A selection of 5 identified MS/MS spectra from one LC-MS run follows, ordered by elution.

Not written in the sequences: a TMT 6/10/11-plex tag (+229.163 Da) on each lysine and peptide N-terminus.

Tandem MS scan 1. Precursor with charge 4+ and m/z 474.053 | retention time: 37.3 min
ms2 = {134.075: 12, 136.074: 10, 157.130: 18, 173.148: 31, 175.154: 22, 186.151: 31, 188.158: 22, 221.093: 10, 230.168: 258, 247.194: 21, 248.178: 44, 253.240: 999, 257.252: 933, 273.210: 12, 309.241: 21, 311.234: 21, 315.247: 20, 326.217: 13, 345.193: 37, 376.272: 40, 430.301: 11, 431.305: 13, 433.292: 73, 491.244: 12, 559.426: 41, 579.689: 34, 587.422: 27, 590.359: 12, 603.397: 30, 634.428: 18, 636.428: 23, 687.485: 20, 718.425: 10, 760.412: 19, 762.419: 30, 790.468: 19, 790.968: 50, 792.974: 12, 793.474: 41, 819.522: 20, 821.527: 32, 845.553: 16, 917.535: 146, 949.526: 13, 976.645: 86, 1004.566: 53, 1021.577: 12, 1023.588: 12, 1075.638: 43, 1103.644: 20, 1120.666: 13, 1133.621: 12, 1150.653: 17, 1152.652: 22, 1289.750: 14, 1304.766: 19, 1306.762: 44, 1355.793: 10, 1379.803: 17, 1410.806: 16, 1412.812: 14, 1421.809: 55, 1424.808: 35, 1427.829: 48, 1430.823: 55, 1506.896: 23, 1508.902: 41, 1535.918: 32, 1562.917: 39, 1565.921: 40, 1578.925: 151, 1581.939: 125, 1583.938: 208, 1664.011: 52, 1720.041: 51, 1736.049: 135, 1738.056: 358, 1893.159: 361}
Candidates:
1. KQSDSVKGK	90%
Peak assignments:
| m/z | ion |
|---|---|
| 376.272 | y1 +K |
| 433.292 | y2 +G |
| 976.645 | y5 +SVK |
| 326.217 | y5^3 |
| 1306.762 | y8 +QSD |
| 587.422 | b1 +K |
| 917.535 | b4 +QSD |
| 1004.566 | b5 +S |
| 1103.644 | b6 +V |
| 559.426 | a1 |
| 687.485 | a2 |
| 1075.638 | a6 |
| 230.168 | cleaved tag |

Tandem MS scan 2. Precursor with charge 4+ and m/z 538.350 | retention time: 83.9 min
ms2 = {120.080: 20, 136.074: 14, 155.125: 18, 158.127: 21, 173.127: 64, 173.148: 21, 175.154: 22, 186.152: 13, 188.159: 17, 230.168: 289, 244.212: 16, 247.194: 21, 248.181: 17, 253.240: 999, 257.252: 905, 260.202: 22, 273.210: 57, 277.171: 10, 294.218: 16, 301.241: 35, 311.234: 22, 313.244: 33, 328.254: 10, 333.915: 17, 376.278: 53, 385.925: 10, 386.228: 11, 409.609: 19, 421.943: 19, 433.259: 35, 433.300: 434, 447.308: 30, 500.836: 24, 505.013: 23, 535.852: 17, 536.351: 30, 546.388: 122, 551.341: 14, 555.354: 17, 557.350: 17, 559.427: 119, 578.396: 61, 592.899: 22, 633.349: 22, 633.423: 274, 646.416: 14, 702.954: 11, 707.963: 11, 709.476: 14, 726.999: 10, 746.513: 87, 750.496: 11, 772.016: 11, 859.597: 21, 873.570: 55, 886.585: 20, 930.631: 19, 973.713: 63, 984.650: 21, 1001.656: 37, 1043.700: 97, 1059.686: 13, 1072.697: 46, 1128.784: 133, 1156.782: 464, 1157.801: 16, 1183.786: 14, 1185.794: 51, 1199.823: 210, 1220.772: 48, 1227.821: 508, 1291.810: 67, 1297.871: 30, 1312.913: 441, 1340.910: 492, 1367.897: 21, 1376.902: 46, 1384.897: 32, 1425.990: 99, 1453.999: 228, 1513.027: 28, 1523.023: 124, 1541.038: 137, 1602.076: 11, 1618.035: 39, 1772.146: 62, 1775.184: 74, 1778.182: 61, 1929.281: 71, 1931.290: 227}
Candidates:
1. KM(+15.99)KEALLSIGK	90%
Peak assignments:
| m/z | ion |
|---|---|
| 376.278 | y1 +K |
| 433.300 | y2 +G |
| 546.388 | y3 +I |
| 633.423 | y4 +S |
| 746.513 | y5 +L |
| 859.597 | y6 +L |
| 930.631 | y7 +A |
| 1059.686 | y8 +E |
| 294.218 | b1^2 +K |
| 1220.772 | b4 +M(+15.99)KE |
| 1291.810 | b5 +A |
| 646.416 | b5^2 |
| 702.954 | b6^2 +L |
| 1156.782 | b4-CH4SO |
| 1227.821 | b5-CH4SO |
| 1340.910 | b6-CH4SO |
| 750.496 | b7-H2O^2 |
| 559.427 | a1 |

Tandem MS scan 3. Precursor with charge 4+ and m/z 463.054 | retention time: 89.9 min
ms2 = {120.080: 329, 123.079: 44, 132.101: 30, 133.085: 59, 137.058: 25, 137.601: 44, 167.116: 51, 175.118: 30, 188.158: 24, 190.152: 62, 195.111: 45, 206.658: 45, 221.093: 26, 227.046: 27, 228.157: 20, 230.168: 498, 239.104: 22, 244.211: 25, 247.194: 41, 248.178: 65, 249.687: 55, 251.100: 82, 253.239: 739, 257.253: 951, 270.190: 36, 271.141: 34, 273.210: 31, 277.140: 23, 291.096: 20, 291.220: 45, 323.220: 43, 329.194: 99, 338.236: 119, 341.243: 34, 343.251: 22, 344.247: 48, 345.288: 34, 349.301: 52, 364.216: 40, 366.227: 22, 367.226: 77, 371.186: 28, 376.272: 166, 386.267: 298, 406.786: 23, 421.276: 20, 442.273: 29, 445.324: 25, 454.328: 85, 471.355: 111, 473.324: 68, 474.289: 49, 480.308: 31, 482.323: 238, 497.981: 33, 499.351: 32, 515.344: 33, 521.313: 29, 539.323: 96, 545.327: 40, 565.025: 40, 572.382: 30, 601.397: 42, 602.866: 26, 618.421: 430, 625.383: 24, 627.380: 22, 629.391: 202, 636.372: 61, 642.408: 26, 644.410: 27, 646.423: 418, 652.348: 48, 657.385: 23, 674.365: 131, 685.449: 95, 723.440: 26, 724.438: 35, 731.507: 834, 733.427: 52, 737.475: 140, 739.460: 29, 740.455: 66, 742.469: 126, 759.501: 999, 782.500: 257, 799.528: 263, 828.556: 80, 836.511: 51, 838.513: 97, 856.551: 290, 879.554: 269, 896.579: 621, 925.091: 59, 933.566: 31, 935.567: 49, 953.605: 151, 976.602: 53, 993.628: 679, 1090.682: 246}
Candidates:
1. RIFLPPPPGIRK	98%
Peak assignments:
| m/z | ion |
|---|---|
| 376.272 | y1 +K |
| 799.528 | y5 |
| 896.579 | y6 +P |
| 993.628 | y7 +P |
| 1090.682 | y8 +P |
| 386.267 | b1 +R |
| 499.351 | b2 +I |
| 646.423 | b3 +F |
| 759.501 | b4 +L |
| 856.551 | b5 +P |
| 953.605 | b6 +P |
| 602.866 | b9^2 +PPG |
| 515.344 | y2-NH3 |
| 685.449 | y4-NH3 |
| 782.500 | y5-NH3 |
| 879.554 | y6-NH3 |
| 976.602 | y7-NH3 |
| 482.323 | b2-NH3 |
| 629.391 | b3-NH3 |
| 742.469 | b4-NH3 |
| 471.355 | a2 |
| 618.421 | a3 |
| 731.507 | a4 |
| 828.556 | a5 |
| 925.091 | p^2 |
| 167.116 | internal PP-CO |
| 195.111 | internal PP |
| 270.190 | internal IR |
| 521.313 | internal PPGIR |
| 120.080 | immonium F |
| 230.168 | cleaved tag |

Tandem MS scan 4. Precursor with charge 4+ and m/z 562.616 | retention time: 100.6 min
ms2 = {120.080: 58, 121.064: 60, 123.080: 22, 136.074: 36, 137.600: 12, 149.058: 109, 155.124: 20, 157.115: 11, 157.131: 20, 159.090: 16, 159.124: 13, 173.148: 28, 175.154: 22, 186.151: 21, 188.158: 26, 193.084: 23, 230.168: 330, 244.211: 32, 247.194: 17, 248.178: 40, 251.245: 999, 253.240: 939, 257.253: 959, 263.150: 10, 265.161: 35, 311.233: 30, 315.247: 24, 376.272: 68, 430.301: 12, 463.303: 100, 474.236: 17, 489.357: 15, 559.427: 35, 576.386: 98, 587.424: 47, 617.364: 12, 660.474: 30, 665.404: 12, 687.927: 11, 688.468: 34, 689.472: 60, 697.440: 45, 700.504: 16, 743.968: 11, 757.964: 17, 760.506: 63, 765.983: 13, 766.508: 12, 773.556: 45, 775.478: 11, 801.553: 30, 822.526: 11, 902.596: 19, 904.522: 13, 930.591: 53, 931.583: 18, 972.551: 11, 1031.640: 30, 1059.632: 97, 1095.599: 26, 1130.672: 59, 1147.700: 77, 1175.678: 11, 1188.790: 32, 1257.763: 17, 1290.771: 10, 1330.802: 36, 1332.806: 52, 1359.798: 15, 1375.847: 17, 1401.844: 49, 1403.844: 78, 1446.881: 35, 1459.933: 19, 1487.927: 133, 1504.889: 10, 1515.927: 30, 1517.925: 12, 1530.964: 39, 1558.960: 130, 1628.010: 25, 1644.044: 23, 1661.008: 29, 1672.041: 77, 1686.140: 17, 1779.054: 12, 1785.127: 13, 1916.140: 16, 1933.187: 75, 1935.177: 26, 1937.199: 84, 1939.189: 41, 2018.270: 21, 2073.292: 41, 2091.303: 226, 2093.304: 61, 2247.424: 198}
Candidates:
1. KTIEEAKAIISK	99%
Peak assignments:
| m/z | ion |
|---|---|
| 376.272 | y1 +K |
| 463.303 | y2 +S |
| 576.386 | y3 +I |
| 689.472 | y4 +I |
| 760.506 | y5 +A |
| 1188.790 | y7 +AK |
| 1446.881 | y9 +EE |
| 1661.008 | y11 +TI |
| 587.424 | b1 +K |
| 688.468 | b2 +T |
| 801.553 | b3 +I |
| 930.591 | b4 +E |
| 1059.632 | b5 +E |
| 1130.672 | b6 +A |
| 1487.927 | b7 +K |
| 1558.960 | b8 +A |
| 1672.041 | b9 +I |
| 1785.127 | b10 +I |
| 559.427 | a1 |
| 660.474 | a2 |
| 773.556 | a3 |
| 902.596 | a4 |
| 1031.640 | a5 |
| 1459.933 | a7 |
| 1530.964 | a8 |
| 1644.044 | a9 |
| 2247.424 | p |
| 230.168 | cleaved tag |

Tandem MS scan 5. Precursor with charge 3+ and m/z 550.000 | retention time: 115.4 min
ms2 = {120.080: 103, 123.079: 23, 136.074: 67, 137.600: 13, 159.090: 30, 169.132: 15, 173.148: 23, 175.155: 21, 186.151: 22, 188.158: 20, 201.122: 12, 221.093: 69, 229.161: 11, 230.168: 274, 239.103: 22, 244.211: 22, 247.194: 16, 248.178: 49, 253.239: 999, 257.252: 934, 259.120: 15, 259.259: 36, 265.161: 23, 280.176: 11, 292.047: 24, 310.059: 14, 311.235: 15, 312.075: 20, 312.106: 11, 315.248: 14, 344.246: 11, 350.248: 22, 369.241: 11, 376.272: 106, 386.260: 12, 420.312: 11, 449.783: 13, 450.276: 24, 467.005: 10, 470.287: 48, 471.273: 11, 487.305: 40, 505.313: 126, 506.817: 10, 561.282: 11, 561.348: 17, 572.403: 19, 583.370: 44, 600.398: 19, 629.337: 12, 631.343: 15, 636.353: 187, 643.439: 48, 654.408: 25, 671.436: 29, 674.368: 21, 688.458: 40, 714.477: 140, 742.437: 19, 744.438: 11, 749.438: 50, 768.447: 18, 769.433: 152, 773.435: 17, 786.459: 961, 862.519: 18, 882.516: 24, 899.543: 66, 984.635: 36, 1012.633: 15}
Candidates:
1. RTLADIIMEK	99%
Peak assignments:
| m/z | ion |
|---|---|
| 376.272 | y1 +K |
| 505.313 | y2 +E |
| 636.353 | y3 +M |
| 749.438 | y4 +I |
| 862.519 | y5 +I |
| 600.398 | b3 +RTL |
| 671.436 | b4 +A |
| 786.459 | b5 +D |
| 899.543 | b6 +I |
| 450.276 | b6^2 |
| 1012.633 | b7 +I |
| 506.817 | b7^2 |
| 487.305 | y2-H2O |
| 470.287 | b2-NH3 |
| 583.370 | b3-NH3 |
| 654.408 | b4-NH3 |
| 768.447 | b5-H2O |
| 769.433 | b5-NH3 |
| 882.516 | b6-NH3 |
| 572.403 | a3 |
| 643.439 | a4 |
| 984.635 | a7 |
| 230.168 | cleaved tag |

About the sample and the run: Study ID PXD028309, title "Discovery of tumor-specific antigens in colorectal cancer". Sample from Homo sapiens. The study searches for MHC class I-presented tumor-specific antigens in colorectal cancer using a proteogenomic approach with personalized RNA-seq databases. Immunopeptidomes were profiled from colorectal cancer cell lines (four TMT-multiplexed technical replicates per line) and from patient tumors with matched normal adjacent tissue multiplexed in one run per patient. CHAPS lysis, W6/32 anti-HLA class I immunoprecipitation of MHC I peptides, TMT labeling (TMT6plex cell lines, TMT10plex tissues), C18 desalting; nanoLC C18 106-min gradient, Orbitrap Exploris 480 positive mode DDA top20. Conditions of this sample: material: cells; strain: RKO; clinical group: colorectal carcinoma; extract: MHC class I immunoprecipitation (W6/32); tmt channels: four technical replicates of one cell line (126-129). Proteolysis: trypsin. MS used: Orbitrap Exploris 480.